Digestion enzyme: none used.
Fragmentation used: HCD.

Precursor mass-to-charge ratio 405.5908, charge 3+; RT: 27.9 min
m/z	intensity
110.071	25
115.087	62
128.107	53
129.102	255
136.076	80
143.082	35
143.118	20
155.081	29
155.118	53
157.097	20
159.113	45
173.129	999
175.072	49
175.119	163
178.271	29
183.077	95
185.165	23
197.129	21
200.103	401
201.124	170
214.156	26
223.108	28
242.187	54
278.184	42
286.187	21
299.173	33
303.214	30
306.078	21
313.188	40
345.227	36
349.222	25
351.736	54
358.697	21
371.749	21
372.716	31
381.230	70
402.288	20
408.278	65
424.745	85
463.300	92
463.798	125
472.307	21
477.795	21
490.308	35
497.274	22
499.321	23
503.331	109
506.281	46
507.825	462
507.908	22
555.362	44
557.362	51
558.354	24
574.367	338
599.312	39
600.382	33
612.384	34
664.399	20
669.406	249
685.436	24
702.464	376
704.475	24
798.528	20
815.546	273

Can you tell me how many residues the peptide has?
11 amino acid residues.

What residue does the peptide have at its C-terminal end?
R, that is, arginine.

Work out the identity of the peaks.
173.129: a2 | 507.825: y9^2 | 200.103: int. AQ | 702.464: y6 | 574.367: y5 | 815.546: y7 | 201.124: b2 | 175.119: y1 | 463.798: y8-NH3^2 | 503.331: y4 | 463.300: y8-H2O^2 | 408.278: y7^2 | 242.187: int. IK | 351.736: y6^2 | 557.362: y10^2 | 313.188: int. AQI | 299.173: int. VAQ | 303.214: y2 | 685.436: y6-NH3 | 286.187: y2-NH3 | 472.307: y8^2 | 798.528: y7-NH3

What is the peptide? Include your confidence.
TVAQIKATVKR (almost certain, 99%)

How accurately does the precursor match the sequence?
From the calculated m/z, 405.5908, an error of -0.1 ppm follows.

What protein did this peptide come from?
BPTF-associated chromatin complex component 1 (BACC1, Q8IXM2), residues 72 to 82.

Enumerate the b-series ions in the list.
b2.

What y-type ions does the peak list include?
y1, y2, y4, y5, y6, y7, y8, y9 and y10.